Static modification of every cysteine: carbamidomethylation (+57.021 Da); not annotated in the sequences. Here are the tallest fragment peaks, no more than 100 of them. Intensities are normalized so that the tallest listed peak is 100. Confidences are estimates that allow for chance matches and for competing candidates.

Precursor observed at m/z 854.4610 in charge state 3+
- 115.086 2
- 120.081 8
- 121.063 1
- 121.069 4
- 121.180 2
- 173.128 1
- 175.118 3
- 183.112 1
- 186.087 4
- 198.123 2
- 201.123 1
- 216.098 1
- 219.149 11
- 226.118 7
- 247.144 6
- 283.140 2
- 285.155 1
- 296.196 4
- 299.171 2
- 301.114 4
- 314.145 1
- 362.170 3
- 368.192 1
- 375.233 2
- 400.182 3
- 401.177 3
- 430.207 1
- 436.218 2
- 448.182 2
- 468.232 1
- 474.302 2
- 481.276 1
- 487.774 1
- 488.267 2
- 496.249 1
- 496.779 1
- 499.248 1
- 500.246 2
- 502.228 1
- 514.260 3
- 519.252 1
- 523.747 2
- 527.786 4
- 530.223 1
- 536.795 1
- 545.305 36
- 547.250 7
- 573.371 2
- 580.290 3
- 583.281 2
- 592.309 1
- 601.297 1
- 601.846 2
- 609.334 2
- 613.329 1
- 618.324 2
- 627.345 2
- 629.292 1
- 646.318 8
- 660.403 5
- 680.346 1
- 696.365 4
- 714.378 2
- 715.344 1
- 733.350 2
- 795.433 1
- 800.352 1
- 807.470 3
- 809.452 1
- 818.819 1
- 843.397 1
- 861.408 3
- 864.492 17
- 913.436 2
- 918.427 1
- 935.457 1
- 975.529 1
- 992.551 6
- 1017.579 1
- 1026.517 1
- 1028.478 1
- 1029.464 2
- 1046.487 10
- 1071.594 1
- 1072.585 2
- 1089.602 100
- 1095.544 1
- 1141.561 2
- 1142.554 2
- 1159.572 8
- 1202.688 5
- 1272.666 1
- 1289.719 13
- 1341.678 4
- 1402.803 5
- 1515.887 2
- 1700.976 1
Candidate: VFDGQVSQGQLLSIPQGFSVVK(+72.02)R (75%)
Measured neutral mass: 2560.361 Da
Fragment matches:
- y9, 1089.602
- y9^2, 545.305
- y7, 864.492
- y11, 1289.719
- a2, 219.149
- b10, 1046.487
- b6, 646.318
- immonium F, 120.081
- b11, 1159.572
- internal PQ, 226.118
- b5, 547.250
- y8, 992.551
- b2, 247.144
- y5, 660.403
- y12, 1402.803
- y10, 1202.688
- b13-H2O, 1341.678
- internal DGQ, 301.114
- internal GQ, 186.087
- y1, 175.118
- internal DGQV, 400.182
- b3, 362.170
- b4-H2O, 401.177
- b8, 861.408
- y6, 807.470
- internal FDGQ, 448.182
- y10^2, 601.846
- y9-NH3, 1072.585
- y8-NH3^2, 488.267
- y13, 1515.887
- internal PQG, 283.140
- internal PQ-CO, 198.123
- b10-NH3, 1029.464
- y3, 474.302
- b11-NH3, 1142.554
- y4, 573.371
- b11-H2O, 1141.561
- y2, 375.233
- internal GQL, 299.171
- b7, 733.350
- a6, 618.324
- internal LS-CO, 173.128
- internal SQ, 216.098
- internal LS-H2O, 183.112
- b10-H2O, 1028.478
- b9, 918.427
- b12, 1272.666
- b5-NH3, 530.223
- b8-H2O, 843.397
- y9-H2O, 1071.594
- internal PQGF, 430.207
- internal GQV, 285.155
- internal QGQ, 314.145
- b6-NH3, 629.292
- y9-NH3^2, 536.795
- y8^2, 496.779
- a5, 519.252
- b7-H2O, 715.344
- y8-H2O^2, 487.774
- internal LS, 201.123
- y15, 1700.976
- y8-NH3, 975.529

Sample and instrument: The digesting enzyme was trypsin. Instrument used: Orbitrap Exploris 480. Fragmentation used: HCD.